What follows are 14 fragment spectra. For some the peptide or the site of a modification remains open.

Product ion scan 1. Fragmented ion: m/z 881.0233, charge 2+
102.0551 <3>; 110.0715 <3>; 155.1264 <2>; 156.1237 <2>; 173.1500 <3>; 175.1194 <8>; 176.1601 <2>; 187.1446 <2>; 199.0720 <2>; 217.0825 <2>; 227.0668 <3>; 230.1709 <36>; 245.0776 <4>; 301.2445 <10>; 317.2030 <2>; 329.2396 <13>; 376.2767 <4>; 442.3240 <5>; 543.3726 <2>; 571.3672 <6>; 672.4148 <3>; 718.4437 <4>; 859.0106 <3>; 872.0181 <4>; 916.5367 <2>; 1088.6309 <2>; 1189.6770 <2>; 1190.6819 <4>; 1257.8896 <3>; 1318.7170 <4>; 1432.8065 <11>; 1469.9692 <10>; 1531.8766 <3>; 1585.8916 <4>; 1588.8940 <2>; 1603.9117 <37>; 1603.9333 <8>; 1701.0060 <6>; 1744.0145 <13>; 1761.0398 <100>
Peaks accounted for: y1 = 175.1194, y4 = 718.4437, y7 = 1088.6309, y8 = 1189.6770, y9 = 1318.7170, b1 = 329.2396, b2 = 442.3240, b3 = 571.3672, b4 = 672.4148, a1 = 301.2445, a3 = 543.3726, imm E = 102.0551, tag ion = 230.1709, y8 iso1 = 1190.6819
Rank 1: (+229.16)-VLETLQEK(+229.16)GER picked at isotope +1, 99%

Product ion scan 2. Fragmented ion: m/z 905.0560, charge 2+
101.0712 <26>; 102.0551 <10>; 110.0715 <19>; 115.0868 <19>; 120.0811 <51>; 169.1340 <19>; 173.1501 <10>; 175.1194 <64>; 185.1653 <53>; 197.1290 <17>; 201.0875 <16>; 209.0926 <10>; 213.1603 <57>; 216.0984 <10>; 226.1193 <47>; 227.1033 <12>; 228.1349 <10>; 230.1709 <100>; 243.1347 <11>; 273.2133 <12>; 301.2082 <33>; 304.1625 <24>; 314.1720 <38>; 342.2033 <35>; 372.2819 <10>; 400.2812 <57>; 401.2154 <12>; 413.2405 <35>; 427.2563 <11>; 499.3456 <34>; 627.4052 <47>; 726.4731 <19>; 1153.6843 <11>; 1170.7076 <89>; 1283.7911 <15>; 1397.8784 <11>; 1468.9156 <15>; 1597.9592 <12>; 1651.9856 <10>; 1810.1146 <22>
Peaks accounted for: y1 = 175.1194, y2 = 304.1625, y8 = 1170.7076, y9 = 1283.7911, b2 = 213.1603, b3 = 342.2033, b4 = 413.2405, y8-NH3 = 1153.6843, a2 = 185.1653, int(LEA) = 314.1720, int(LEAL) = 427.2563, imm E = 102.0551, tag ion = 230.1709
Rank 1: VLEALLPLK(+229.16)GLEER, 99%

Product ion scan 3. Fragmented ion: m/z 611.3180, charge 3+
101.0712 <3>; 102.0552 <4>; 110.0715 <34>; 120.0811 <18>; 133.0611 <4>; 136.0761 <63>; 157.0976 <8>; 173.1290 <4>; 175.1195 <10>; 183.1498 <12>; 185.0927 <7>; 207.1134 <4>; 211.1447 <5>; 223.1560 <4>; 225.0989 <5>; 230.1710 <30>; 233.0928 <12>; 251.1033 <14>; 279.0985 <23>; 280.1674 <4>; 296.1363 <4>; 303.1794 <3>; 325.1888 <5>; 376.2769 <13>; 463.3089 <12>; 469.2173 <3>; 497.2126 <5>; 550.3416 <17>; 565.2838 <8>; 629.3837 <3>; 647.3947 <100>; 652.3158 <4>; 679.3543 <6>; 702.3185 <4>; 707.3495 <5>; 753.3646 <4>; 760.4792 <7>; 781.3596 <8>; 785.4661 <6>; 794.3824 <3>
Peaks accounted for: y1 = 376.2769, y2 = 463.3089, y3 = 550.3416, y4 = 647.3947, y5 = 760.4792, b2 = 279.0985, y2-H2O 2+ = 223.1560, y4-H2O = 629.3837, a2 = 251.1033, int(SP-CO) = 157.0976, int(PI-CO) = 183.1498, int(SP) = 185.0927, int(PI) = 211.1447, int(SH) = 225.0989, int(ASH) = 296.1363, int(PIN) = 325.1888, imm H = 110.0715, imm Y = 136.0761, tag ion = 230.1710
Rank 1: YDSPINSASHIPSSK(+229.16), 90%

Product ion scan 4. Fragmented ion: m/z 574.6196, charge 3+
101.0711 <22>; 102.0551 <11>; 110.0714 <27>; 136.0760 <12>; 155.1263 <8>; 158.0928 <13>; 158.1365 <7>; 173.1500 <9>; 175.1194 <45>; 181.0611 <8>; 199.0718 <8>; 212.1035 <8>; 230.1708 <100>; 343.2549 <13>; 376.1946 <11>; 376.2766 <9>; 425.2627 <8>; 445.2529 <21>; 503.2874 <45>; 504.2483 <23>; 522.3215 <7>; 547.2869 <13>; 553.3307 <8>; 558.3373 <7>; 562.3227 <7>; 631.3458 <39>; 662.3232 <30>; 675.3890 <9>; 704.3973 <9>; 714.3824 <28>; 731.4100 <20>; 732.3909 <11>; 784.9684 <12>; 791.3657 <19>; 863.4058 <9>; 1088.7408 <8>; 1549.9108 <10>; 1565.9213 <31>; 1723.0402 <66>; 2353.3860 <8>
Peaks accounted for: y1 = 175.1194, y3 = 376.1946, y4 = 504.2483, y6 = 662.3232, y7 = 791.3657, b1 = 343.2549, b2 = 503.2874, b4 = 631.3458, b5 = 732.3909, y1-NH3 = 158.0928, b5-H2O = 714.3824, a5 = 704.3973, imm Q = 101.0711, imm E = 102.0551, tag ion = 230.1708
Rank 1: (+229.16)-LC(+57.02)AGTQAESAQSNR, 99%

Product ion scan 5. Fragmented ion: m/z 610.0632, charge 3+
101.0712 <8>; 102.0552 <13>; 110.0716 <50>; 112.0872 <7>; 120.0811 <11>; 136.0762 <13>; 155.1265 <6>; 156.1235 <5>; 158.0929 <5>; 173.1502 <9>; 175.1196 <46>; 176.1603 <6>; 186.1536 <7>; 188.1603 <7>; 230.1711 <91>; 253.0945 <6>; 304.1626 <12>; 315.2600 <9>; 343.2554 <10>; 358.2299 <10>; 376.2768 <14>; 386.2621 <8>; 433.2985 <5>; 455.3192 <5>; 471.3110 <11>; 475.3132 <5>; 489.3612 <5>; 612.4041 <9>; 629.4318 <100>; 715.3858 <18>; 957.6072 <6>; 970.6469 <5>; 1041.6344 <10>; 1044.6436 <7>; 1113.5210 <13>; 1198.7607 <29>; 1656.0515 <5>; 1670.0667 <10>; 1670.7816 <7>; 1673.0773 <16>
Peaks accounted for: y1 = 175.1196, y3 = 629.4318, b1 = 343.2554, b5 = 970.6469, b7 = 1198.7607, y1-NH3 = 158.0929, y3-NH3 = 612.4041, a1 = 315.2600, imm R-NH3 = 112.0872, tag ion = 230.1711
Rank 1: (+229.16)-LNGK(+229.16)VIDPK(+229.16)R picked at isotope +1, 40%

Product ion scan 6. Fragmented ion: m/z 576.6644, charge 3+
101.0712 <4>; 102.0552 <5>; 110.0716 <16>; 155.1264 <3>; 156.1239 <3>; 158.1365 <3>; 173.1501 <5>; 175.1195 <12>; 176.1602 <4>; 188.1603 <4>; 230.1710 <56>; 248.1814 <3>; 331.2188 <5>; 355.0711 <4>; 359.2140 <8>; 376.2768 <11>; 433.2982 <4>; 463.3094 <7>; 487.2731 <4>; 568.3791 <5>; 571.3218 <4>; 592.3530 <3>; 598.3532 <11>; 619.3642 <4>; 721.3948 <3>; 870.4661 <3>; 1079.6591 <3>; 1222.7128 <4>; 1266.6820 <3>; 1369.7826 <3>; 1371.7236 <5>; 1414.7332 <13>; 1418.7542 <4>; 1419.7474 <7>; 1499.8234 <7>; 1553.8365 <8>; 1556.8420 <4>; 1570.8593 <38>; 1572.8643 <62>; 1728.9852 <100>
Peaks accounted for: y1 = 376.2768, y2 = 463.3094, y3 = 592.3530, y4 = 721.3948, y7 = 1369.7826, b1 = 359.2140, b2 = 487.2731, a1 = 331.2188, imm Q = 101.0712, imm E = 102.0552, tag ion = 230.1710
Rank 1: (+229.16)-EQYK(+229.16)EESK(+229.16), 90%

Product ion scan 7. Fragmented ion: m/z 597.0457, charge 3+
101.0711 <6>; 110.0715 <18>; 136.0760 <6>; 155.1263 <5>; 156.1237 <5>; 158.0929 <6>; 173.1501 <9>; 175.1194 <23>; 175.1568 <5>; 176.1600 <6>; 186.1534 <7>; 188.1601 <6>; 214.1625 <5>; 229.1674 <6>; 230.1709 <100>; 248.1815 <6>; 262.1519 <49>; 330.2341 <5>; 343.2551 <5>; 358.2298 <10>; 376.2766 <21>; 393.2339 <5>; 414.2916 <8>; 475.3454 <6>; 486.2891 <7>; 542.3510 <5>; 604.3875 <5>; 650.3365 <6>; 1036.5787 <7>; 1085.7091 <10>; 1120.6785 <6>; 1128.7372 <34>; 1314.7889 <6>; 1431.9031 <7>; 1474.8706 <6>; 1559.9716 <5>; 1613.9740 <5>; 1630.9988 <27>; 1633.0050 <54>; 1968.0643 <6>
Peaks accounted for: y1 = 376.2766, y2 = 475.3454, y3 = 604.3875, b1 = 358.2298, b2 = 486.2891, a1 = 330.2341, imm Q = 101.0711, tag ion = 230.1709
Rank 1: (+229.16)-QQLVEK(+229.16)EVK(+229.16) picked at isotope +1, 80%

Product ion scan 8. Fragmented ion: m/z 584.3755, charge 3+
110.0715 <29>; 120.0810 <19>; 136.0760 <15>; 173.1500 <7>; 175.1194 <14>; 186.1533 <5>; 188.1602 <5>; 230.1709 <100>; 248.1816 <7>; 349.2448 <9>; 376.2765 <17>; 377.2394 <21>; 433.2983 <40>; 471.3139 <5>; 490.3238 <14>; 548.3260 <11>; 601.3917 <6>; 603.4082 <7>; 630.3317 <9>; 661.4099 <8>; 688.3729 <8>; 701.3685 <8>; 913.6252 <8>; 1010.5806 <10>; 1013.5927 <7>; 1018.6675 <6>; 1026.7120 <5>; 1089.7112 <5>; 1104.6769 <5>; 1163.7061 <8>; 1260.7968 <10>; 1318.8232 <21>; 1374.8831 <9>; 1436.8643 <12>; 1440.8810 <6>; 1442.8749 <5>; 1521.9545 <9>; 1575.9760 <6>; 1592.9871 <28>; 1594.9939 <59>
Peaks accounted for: y1 = 376.2765, y2 = 433.2983, y3 = 548.3260, y4 = 661.4099, y5 = 1018.6675, y7 = 1260.7968, b1 = 377.2394, b2 = 490.3238, b3 = 603.4082, b5 = 1089.7112, a1 = 349.2448, imm F = 120.0810, tag ion = 230.1709
Rank 1: (+229.16)-FILEK(+229.16)IDGK(+229.16) picked at isotope +1, 99%

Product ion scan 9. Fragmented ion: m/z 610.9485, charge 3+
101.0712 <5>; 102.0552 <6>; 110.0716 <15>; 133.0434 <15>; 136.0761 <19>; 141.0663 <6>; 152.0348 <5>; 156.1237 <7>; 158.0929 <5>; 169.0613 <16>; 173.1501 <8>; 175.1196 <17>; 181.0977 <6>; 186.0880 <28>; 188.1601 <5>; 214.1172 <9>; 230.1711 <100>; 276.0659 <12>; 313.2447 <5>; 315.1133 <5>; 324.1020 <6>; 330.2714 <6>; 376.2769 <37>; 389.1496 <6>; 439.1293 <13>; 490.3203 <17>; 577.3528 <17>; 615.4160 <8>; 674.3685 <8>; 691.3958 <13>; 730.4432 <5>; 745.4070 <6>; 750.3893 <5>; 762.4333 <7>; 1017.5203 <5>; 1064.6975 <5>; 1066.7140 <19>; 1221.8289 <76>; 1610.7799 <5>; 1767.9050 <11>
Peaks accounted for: y1 = 376.2769, y2 = 490.3203, y3 = 577.3528, y4 = 691.3958, y5 = 762.4333, b2 = 186.0880, y4-NH3 = 674.3685, y5-NH3 = 745.4070, b2-NH3 = 169.0613, a2 = 158.0929, int(C(+57.02)DI) = 389.1496, int(YC(+57.02)D) = 439.1293, imm Q = 101.0712, imm C(cam) = 133.0434, imm Y = 136.0761, tag ion = 230.1711
Rank 1: GQYC(+57.02)DIC(+57.02)TAANSNK(+229.16), 90%

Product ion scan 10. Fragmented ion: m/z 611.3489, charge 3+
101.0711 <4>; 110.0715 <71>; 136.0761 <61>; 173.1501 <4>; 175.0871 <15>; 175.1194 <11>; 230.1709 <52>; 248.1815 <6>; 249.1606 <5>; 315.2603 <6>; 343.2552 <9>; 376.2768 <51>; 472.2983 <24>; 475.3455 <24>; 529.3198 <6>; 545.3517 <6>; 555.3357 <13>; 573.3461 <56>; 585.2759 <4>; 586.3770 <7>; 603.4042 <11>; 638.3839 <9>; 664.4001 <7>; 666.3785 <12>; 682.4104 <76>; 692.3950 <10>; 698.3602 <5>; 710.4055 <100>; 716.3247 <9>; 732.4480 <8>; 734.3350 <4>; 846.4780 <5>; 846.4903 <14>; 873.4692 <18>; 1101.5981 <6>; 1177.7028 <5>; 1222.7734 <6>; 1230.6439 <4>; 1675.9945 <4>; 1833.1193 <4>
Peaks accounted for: y1 = 376.2768, y2 = 475.3455, y3 = 603.4042, y4 = 732.4480, y5 = 846.4903, b1 = 343.2552, b2 = 472.2983, b3 = 573.3461, b4 = 710.4055, b5 = 873.4692, y3-NH3 = 586.3770, b3-H2O = 555.3357, b4-H2O = 692.3950, a1 = 315.2603, a3 = 545.3517, a4 = 682.4104, imm Q = 101.0711, imm H = 110.0715, imm Y = 136.0761, tag ion = 230.1709
Rank 1: (+229.16)-IETHYLNEQVK(+229.16), 99%

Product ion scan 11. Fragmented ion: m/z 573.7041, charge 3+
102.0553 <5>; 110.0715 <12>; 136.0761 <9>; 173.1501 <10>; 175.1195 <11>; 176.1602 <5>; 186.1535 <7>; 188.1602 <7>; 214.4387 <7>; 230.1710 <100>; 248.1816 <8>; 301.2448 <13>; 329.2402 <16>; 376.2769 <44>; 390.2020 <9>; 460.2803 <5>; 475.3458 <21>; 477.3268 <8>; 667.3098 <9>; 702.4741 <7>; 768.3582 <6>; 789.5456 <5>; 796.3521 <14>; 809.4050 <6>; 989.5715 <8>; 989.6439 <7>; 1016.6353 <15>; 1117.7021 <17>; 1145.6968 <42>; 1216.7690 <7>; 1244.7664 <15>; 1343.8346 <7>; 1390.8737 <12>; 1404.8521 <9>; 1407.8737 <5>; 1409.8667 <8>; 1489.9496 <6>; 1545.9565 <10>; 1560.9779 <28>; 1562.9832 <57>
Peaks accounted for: y1 = 376.2769, y2 = 475.3458, y4 = 702.4741, b1 = 329.2402, b2 = 460.2803, b5 = 1016.6353, a1 = 301.2448, a3 = 789.5456, tag ion = 230.1710
Rank 1: (+229.16)-VMK(+229.16)AQQVVK(+229.16) picked at isotope +1, 99%

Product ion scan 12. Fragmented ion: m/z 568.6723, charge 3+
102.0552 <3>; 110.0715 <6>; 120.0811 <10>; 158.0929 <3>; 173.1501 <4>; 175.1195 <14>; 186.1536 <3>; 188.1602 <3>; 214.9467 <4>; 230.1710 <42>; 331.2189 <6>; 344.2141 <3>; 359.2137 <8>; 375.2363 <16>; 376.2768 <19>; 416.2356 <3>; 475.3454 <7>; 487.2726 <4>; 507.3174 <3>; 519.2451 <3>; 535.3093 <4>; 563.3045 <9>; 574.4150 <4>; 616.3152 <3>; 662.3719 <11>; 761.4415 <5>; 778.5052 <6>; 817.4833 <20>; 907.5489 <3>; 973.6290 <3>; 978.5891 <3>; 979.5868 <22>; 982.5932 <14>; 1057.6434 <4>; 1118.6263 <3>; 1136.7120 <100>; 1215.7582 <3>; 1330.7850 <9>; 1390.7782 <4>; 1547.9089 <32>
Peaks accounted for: y1 = 175.1195, y3 = 375.2363, b1 = 344.2141, y1-NH3 = 158.0929, imm E = 102.0552, tag ion = 230.1710
Rank 1: (+229.16)-NLK(+229.16)ASLEN(+0.98)SLR, 25%

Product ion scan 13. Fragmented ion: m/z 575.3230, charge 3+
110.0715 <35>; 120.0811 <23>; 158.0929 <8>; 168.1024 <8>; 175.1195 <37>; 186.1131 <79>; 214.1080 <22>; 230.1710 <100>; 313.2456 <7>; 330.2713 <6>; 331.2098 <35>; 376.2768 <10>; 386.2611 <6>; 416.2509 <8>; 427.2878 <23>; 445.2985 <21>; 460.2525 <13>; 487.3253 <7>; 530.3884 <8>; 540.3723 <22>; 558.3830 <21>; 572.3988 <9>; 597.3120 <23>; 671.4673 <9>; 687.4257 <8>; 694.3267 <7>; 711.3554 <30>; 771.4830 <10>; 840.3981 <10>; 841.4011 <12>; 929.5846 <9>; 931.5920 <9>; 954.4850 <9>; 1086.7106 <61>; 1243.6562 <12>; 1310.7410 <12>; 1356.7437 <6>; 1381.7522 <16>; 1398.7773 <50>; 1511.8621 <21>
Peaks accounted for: y1 = 175.1195, y3 = 331.2098, y4 = 460.2525, y5 = 597.3120, y6 = 711.3554, y7 = 840.3981, b4 = 771.4830, y1-NH3 = 158.0929, y6-NH3 = 694.3267, imm H = 110.0715, tag ion = 230.1710
Rank 1: (+229.16)-IISK(+100.02)IENHEGVR, 90%

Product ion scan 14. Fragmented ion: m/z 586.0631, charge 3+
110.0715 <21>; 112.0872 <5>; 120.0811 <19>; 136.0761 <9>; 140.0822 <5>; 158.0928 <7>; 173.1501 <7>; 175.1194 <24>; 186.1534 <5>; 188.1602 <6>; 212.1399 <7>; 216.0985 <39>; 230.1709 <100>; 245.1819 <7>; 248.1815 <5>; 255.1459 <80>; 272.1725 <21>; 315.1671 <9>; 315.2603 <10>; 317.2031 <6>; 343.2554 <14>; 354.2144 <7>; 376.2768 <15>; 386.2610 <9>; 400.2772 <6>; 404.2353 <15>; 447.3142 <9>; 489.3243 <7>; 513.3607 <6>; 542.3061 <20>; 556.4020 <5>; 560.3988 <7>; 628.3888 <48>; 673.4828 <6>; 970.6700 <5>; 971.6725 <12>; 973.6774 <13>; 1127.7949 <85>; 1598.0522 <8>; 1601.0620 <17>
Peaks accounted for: y1 = 376.2768, y2 = 447.3142, y3 = 560.3988, y4 = 673.4828, y6 = 1127.7949, b1 = 343.2554, b2 = 400.2772, b3 = 513.3607, b4 = 628.3888, a1 = 315.2603, tag ion = 230.1709
Rank 1: (+229.16)-LGLDPK(+229.16)LLAK(+229.16) picked at isotope +1, 99%

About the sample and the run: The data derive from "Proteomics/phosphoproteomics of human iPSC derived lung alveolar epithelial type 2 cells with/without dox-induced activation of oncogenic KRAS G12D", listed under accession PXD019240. The biological source of the sample is Homo sapiens. Proteolysis was carried out with trypsin. The instrument used was Q Exactive HF-X. The peak lists were processed by MaxQuant, which moves fragments of known charge to their 1+ m/z.